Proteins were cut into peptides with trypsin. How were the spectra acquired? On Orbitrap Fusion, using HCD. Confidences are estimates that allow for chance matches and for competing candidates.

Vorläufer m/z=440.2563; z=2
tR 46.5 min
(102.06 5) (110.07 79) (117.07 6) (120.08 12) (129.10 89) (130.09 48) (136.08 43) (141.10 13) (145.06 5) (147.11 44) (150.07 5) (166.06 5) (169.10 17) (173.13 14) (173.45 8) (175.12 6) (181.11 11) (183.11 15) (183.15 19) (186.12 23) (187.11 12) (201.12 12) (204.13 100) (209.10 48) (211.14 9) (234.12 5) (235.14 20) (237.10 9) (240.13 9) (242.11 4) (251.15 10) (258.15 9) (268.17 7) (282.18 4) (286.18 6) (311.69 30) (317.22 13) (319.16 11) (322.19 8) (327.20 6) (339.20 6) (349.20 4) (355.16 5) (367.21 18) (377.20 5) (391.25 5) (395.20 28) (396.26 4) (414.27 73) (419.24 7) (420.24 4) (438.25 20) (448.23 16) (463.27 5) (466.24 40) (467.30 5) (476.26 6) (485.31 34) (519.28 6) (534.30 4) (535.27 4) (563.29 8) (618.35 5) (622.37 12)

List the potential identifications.
GSIHAPIGK [almost certain]

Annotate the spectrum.
y2 204.13 | y1-18 129.10 | immonium H 110.07 | y4 414.27 | y1-17 130.09 | internal-HA 209.10 | y1 147.11 | b5 466.24 | y5 485.31 | y6(2+) 311.69 | b4 395.20 | y2-18 186.12 | a5 438.25 | internal-PI-28 183.15 | a4 367.21 | internal-AP 169.10 | b5-18 448.23 | internal-SI-18 183.11 | internal-SI-28 173.13 | y3 317.22 | internal-AP-28 141.10 | internal-SI 201.12 | y6 622.37 | y2-17 187.11 | internal-HA-28 181.11 | internal-IH 251.15 | b3-18 240.13 | internal-PI 211.14 | b3 258.15 | internal-IHA 322.19 | b6 563.29 | internal-IHAP 419.24 | internal-PIG 268.17 | a2 117.07 | internal-APIG 339.20 | b2 145.06 | y4-18 396.26 | internal-API 282.18

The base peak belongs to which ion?
The annotation at m/z 204.13 is y2, which stands for the last 2 residues (GK), charge 1+.

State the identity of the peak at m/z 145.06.
The peak at m/z 145.06 comes from b2, that is, the first 2 residues (GS), charge 1+.